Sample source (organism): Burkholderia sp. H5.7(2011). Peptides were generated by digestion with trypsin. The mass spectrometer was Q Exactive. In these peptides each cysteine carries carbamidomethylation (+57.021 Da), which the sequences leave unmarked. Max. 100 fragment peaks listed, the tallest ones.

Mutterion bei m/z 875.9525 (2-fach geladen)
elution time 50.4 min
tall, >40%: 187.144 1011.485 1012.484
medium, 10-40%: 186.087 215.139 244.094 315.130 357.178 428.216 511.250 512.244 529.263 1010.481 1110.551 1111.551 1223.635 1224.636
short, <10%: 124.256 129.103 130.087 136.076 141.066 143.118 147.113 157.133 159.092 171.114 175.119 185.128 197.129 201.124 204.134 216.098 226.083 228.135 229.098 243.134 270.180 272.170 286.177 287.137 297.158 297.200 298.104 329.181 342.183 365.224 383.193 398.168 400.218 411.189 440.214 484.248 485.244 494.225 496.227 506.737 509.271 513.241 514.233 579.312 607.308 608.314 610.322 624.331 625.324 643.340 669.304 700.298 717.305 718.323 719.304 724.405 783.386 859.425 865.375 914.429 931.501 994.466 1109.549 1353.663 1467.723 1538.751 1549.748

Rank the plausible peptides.
1. TIANEIVPMLCGSAFK, firm, 99%

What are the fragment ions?
129.103: y1-H2O, 130.087: y1-NH3, 147.113: y1, 187.144: a2, 197.129: b2-H2O, 215.139: b2, 216.098: int GSA, 286.177: b3, 315.130: int ANE, 342.183: int PML, 357.178: int NEI, 383.193: b4-NH3, 400.218: b4, 428.216: int IANE, 509.271: y5, 511.250: b5-H2O, 529.263: b5, 624.331: b6-H2O, 625.324: b6-NH3, 669.304: y6, 1010.481: y9, 1109.549: y10

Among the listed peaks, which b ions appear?
b2, b3, b4 and b5.

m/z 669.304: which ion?
mz=669.304; ion=y6; description=the last 6 residues (CGSAFK), charge 1+

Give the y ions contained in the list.
y1, y5, y6, y9 and y10.

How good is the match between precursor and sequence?
The m/z should be 875.9470 in theory, so the error is +6.3 ppm.